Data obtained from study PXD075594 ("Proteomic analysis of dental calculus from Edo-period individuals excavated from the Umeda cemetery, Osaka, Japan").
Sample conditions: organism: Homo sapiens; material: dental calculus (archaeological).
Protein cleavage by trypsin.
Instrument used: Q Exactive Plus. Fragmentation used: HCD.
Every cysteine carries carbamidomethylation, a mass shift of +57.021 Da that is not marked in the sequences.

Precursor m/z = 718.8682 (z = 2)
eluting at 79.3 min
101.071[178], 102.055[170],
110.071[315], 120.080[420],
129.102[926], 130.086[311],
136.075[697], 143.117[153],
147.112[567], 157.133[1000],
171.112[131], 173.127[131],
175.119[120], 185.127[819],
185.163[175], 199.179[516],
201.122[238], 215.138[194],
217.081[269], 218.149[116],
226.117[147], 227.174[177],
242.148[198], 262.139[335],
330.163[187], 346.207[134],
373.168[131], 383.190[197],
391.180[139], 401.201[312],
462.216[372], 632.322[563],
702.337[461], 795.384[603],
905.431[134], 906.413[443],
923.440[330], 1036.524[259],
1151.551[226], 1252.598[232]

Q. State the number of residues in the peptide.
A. Its length is 13 residues.

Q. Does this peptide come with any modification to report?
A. No modifications to list.

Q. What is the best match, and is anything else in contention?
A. AITDIQYGLAEDK
Confidence: 99%

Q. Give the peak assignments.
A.
- a2, 157.133
- y1-18, 129.102
- b2, 185.127
- imm. Y, 136.075
- y7, 795.384
- y1, 147.112
- y6, 632.322
- y8-17, 906.413
- y4, 462.216
- y2, 262.139
- y8, 923.440
- b4, 401.201
- y1-17, 130.086
- int TD, 217.081
- y9, 1036.524
- y11, 1252.598
- y10, 1151.551
- int IQ, 242.148
- b4-18, 383.190
- int IT, 215.138
- int ITD, 330.163
- imm. Q, 101.071
- imm. E, 102.055
- int GL-28, 143.117
- y3, 391.180
- y8-18, 905.431
- int GL, 171.112
- y3-18, 373.168